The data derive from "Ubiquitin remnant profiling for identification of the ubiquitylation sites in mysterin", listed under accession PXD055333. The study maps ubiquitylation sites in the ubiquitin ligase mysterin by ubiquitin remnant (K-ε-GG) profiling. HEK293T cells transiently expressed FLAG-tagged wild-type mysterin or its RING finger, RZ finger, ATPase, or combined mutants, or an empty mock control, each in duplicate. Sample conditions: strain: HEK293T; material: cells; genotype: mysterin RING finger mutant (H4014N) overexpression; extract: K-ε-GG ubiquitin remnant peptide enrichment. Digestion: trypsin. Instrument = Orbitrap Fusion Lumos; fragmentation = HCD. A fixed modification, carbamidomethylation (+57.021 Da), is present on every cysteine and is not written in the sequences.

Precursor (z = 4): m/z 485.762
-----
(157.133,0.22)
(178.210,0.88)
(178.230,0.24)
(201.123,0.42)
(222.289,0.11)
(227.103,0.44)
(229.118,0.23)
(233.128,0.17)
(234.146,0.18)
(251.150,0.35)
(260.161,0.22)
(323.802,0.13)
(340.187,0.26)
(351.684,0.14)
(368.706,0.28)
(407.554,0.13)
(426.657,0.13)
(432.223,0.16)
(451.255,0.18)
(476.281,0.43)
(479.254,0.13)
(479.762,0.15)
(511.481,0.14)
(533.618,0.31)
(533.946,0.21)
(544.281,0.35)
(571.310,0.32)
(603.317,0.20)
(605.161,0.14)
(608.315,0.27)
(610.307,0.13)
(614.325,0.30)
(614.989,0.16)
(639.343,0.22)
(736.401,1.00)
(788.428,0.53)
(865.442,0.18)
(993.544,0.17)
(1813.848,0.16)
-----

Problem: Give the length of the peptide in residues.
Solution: It has 15 residues.

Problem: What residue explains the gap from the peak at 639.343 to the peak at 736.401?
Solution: The gap comes to 97.058. The residue that fits is proline (P), residue mass 97.053.

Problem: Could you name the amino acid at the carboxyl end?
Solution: Lysine, written K.

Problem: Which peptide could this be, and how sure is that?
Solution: VELHKNPEKEPYK[+114.0429]SK
Confidence: high, 99%

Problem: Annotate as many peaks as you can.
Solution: 201.123 = a2; 227.103 = PE internal; 229.118 = b2; 234.146 = y2; 251.150 = LH internal; 368.706 = y5++; 476.281 = y3; 479.254 = b4; 533.618 = y12+++; 571.310 = y13+++; 614.325 = y14+++; 639.343 = y4; 736.401 = y5; 865.442 = y6; 993.544 = y7

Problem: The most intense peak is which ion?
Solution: m/z 736.401 is y5: the last 5 residues (PYKSK), charge 1+.

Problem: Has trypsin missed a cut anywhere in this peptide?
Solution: Yes: after K5 and K9 (2 in all).

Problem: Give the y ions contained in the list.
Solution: y2, y3, y4, y5, y6, y7, y12, y13 and y14.